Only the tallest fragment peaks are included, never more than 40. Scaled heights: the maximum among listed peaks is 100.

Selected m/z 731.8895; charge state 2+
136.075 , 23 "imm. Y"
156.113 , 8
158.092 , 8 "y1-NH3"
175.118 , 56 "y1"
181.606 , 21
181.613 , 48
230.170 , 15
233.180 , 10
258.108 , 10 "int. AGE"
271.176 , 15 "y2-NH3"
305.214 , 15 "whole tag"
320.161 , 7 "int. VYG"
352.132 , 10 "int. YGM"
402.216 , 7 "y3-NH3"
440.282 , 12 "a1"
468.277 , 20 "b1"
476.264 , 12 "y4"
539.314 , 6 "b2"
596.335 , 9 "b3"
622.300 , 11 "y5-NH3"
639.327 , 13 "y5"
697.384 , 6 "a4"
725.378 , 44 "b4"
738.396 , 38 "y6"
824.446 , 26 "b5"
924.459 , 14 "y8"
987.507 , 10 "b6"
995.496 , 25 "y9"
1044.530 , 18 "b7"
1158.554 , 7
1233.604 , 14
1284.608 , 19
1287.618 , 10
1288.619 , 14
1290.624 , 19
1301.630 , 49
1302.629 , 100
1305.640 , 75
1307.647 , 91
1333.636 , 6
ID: [+304.2071]-YAGEVYGMIR
Match confidence: 0.99
PTMs: a TMTpro tag on the N-terminus; Chemical formula: C60[13C]7H104N14[15N]2O18S; Theoretical neutral mass: 1461.7611 Da; Precursor error: +2.3 ppm; Matched intensity: 45%; Bond coverage: 8 of 9; Protein match: Phosphatidylinositol 4-kinase alpha (PI4KA, P42356); Species: Homo sapiens; Order not fixed by the main ion series: M8-I9

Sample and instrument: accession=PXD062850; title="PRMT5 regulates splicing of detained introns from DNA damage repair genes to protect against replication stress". This sample is of Homo sapiens origin. Sample details: material: Merkel cell carcinoma cells. The protease here was trypsin. Run on Orbitrap Eclipse, fragmented with HCD.